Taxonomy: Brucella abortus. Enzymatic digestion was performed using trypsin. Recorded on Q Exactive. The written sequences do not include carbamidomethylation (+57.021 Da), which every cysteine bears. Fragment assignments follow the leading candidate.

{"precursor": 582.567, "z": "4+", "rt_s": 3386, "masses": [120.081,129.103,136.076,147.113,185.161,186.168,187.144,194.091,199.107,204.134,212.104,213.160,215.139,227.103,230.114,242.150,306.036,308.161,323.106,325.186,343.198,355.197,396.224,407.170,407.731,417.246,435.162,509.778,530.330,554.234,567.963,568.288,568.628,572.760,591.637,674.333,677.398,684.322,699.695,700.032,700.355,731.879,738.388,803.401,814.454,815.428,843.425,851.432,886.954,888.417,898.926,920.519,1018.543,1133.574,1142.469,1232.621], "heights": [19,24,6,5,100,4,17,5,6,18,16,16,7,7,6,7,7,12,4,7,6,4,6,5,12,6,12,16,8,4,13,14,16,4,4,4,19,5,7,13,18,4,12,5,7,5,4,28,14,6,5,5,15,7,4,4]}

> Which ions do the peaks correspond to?
147.113  y(1) +K
204.134  y(2) +G
417.246  y(4) +NV
530.330  y(5) +I
677.398  y(6) +F
814.454  y(7) +H
407.731  y(7)++
1018.543  y(9) +GF
509.778  y(9)++
1133.574  y(10) +D
674.333  y(12)++ +DV
738.388  y(13)++ +K
851.432  y(15)++ +PE
567.963  y(15)+++
886.954  y(16)++ +A
591.637  y(16)+++
213.160  b(2) +VI
129.103  y(1)-H2O
325.186  internal IQT-H2O
343.198  internal IQT
355.197  internal PEK
684.322  internal PEKDVD
120.081  immonium F

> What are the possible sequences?
VIQTIAPEKDVDGFHFINVGK
Confidence: 99%

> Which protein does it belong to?
Bifunctional protein FolD (folD, Q578R0), residues 109 to 129.

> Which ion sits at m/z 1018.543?
Identity of m/z 1018.543: y(9) - the last 9 residues (GFHFINVGK), charge 1+.

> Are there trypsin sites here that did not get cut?
No cut occurred after K9, so the count is 1.